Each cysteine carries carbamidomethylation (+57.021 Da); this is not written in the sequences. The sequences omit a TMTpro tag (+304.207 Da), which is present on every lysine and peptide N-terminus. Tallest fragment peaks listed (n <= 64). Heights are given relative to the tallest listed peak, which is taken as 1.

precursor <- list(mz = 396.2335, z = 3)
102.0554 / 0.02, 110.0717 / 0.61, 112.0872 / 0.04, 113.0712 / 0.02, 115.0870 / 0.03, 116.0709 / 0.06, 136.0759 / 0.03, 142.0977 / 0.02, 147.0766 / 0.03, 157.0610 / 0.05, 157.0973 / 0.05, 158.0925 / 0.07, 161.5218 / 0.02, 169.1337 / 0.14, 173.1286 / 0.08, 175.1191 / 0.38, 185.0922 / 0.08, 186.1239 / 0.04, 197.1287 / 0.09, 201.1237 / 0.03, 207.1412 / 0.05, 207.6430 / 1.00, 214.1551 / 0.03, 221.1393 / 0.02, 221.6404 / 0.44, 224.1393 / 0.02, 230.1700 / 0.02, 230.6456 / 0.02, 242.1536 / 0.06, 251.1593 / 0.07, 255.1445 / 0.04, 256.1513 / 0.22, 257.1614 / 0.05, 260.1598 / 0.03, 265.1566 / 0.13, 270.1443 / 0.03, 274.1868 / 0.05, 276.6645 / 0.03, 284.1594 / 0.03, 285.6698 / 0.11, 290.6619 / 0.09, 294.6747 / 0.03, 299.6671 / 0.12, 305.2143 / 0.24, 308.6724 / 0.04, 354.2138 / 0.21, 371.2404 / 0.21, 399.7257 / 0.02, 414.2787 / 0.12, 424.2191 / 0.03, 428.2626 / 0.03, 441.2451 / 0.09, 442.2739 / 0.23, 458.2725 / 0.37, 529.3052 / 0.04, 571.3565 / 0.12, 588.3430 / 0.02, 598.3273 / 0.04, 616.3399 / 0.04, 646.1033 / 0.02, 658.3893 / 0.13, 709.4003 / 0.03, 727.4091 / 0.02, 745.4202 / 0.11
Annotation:
immonium H	110.0717
immonium R-NH3	112.0872
internal SP-CO	157.0973
y1-NH3	158.0925
internal PV-CO	169.1337
internal SI-CO	173.1286
y1	175.1191
internal SP	185.0922
y3++	186.1239
internal PV	197.1287
internal SI	201.1237
b1++	221.6404
b2-H2O++	256.1513
y2-NH3	257.1614
b2++	265.1566
y2	274.1868
internal SPV	284.1594
b3-H2O++	299.6671
cleaved tag	305.2143
b3++	308.6724
y3-NH3	354.2138
y3	371.2404
b5-H2O++	399.7257
a1	414.2787
y4-NH3	441.2451
b1	442.2739
y4	458.2725
b2	529.3052
y5	571.3565
a3	588.3430
b3-H2O	598.3273
b3	616.3399
y6	658.3893
y7-H2O	727.4091
y7	745.4202
Call: HSSISPVR
Certainty: 99%
PTMs: only the fixed ones
Formula: C45[13C]7H88N14[15N]2O15
Monoisotopic mass: 1185.6791 Da
Intensity explained: 70%
Bond coverage: 7 of 7
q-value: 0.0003
From protein: Cyclin-dependent kinase 12 (CDK12, Q9NYV4)
Protein positions: 381-388
Organism: Homo sapiens
Precursor neutral mass: 1185.679 Da
Order not shown by the fragments: none

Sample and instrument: The sample under study is from Homo sapiens. Experimental condition: strain: HEK293; material: cells; fraction: 8. Proteins were proteolysed with trypsin. These are HCD spectra acquired on Q Exactive.